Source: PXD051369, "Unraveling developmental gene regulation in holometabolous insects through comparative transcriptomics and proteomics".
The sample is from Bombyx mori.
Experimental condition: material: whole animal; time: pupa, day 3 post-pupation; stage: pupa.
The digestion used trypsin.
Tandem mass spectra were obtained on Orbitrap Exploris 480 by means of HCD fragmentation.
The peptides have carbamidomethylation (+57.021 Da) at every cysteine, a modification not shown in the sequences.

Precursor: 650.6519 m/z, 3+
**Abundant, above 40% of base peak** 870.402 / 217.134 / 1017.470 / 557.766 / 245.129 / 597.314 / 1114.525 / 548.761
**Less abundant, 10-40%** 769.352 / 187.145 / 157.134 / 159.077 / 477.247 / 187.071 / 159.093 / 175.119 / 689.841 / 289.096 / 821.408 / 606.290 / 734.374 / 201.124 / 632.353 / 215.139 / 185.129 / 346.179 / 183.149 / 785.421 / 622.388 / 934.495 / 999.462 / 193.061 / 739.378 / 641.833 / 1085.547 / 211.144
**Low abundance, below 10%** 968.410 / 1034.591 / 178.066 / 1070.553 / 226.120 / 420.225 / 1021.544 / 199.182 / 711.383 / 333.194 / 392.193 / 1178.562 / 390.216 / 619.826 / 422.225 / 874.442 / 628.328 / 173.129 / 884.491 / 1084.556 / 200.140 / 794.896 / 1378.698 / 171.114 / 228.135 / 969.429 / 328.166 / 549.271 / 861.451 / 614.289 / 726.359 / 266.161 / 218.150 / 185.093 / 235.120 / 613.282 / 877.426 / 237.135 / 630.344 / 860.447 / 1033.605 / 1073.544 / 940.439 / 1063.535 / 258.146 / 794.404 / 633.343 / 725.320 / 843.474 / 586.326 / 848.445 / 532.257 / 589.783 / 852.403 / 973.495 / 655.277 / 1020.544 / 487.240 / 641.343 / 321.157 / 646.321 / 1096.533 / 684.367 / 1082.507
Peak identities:
175.119	y1
597.314	y5
734.374	y6
821.408	y7
934.495	y8
1063.535	y9
1178.562	y10
589.783	y10^2
646.321	y11^2
689.841	y12^2
739.378	y13^2
185.129	b2
794.404	y14-H2O^2
794.896	y14-NH3^2
870.402	b8-NH3
999.462	b9-NH3
157.134	a2
Proposed peptides: {"ALCQVSLDELSHPNNPR": "probable, 90%"}
Chemical formula: C81H132N26O28S; Theoretical neutral mass: 1948.9425 Da; Backbone bonds with an ion: 11 of 16; Stretches of unproven order: A1-L2, C3-Q4, P13-P16
Likely interfering peptide: GEPFTYESGWK, charge 2, m/z 650.80; its peaks: b2 187.071, y2 333.194, y3 390.216, y4 477.247, y5 606.290, y6 769.352, b9 968.410, y8 1017.470, y9 1114.525